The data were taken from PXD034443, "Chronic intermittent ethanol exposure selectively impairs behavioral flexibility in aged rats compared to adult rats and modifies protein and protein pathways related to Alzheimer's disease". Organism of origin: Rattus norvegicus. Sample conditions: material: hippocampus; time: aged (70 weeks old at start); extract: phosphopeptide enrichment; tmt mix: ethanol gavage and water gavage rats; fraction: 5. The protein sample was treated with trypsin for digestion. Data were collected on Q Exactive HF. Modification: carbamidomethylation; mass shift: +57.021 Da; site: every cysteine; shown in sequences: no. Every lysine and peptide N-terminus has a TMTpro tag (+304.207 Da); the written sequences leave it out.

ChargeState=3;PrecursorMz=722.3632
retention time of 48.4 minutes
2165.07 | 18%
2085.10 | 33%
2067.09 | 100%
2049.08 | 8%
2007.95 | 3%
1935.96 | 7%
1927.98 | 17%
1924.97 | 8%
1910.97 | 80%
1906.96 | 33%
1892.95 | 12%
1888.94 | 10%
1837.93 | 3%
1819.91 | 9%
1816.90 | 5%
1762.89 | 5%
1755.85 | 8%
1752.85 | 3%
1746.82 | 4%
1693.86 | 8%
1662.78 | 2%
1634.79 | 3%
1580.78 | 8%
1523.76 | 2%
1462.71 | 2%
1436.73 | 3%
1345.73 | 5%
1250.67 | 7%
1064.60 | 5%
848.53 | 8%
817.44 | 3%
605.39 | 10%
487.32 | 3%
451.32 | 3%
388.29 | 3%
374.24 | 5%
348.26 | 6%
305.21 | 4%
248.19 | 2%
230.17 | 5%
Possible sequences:
#1 S[Phospho]LGSGEGESESRPGK, 0.90
Calculated monoisotopic mass: 2164.0658 Da
Bonds covered: 9 of 14
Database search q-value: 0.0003
Source protein: Regulator of G-protein signaling 14 (Rgs14, O08773)
Protein positions: 286-300
Peak labels:
y1: 451.32
y3: 605.39
y5: 848.53
y7: 1064.60
y9: 1250.67
y11: 1436.73
y12: 1523.76
y13: 1580.78
y14: 1693.86
b2-H3PO4: 487.32
b6-H3PO4: 817.44
b12-H3PO4: 1462.71
precursor: 2165.07
tag ion: 305.21